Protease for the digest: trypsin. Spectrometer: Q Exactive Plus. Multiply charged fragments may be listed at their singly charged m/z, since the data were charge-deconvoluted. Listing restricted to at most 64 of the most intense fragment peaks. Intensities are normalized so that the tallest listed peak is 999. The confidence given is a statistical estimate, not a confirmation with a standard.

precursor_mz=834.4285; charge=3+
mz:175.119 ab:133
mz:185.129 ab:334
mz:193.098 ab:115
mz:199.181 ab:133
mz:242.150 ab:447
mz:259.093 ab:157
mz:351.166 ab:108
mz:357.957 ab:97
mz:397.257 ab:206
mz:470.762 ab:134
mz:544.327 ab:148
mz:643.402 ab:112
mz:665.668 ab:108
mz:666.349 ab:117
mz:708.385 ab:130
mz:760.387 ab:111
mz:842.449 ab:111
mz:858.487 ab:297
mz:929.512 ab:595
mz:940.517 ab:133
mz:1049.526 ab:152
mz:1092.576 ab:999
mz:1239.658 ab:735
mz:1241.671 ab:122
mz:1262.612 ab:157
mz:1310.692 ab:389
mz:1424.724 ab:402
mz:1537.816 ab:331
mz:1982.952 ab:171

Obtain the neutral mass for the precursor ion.
2500.264 Da, found by subtracting 1.00728 from the m/z and multiplying the difference by 3.

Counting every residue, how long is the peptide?
22 residues long.

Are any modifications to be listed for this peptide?
No, none.

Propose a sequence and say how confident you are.
ALGYSTEEILNAFYATNVFHIK, 99%

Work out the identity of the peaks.
185.129: b2
242.150: b3
259.093: internal EE
397.257: y3
544.327: y4
643.402: y5
858.487: y7
929.512: y8
1092.576: y9
1239.658: y10
1262.612: b12
1310.692: y11
1424.724: y12
1537.816: y13

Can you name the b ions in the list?
b2, b3 and b12.